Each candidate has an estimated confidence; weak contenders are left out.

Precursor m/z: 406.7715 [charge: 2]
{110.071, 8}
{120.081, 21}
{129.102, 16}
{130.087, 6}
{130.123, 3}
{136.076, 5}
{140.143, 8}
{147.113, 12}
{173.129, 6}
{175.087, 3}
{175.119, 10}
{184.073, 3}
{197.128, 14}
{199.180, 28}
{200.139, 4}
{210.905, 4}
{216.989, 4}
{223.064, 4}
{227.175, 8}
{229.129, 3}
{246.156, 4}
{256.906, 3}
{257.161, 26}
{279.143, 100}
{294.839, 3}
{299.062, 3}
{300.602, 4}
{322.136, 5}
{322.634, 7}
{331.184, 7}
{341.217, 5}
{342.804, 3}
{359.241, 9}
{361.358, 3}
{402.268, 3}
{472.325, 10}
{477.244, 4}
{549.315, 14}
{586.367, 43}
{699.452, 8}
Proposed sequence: LLNLLAR
Estimated confidence: very high
Lower-ranked matches: n/a
Intensity explained: 29%; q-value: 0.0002; Source protein: Uncharacterized conserved protein (A0A0F7SF54); Position in protein: 1666-1672; Taxon: Phaffia rhodozyma
Peak assignments:
175.119  y1
199.180  a2
227.175  b2
229.129  y2-NH3
246.156  y2
341.217  b3
359.241  y3
472.325  y4
586.367  y5
699.452  y6

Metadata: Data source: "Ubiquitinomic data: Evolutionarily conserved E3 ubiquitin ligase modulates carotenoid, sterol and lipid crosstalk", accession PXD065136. Biological source: Phaffia rhodozyma. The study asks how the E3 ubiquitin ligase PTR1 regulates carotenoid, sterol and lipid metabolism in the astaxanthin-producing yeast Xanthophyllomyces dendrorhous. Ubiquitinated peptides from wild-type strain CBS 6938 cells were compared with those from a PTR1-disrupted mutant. Sample conditions: strain: CBS 6938; genotype: wild type; material: cells; time: 12 h culture; extract: K-ε-GG ubiquitin remnant peptide enrichment. Cleaved with trypsin. Fragmentation was carried out by HCD, with Q Exactive HF-X as the instrument.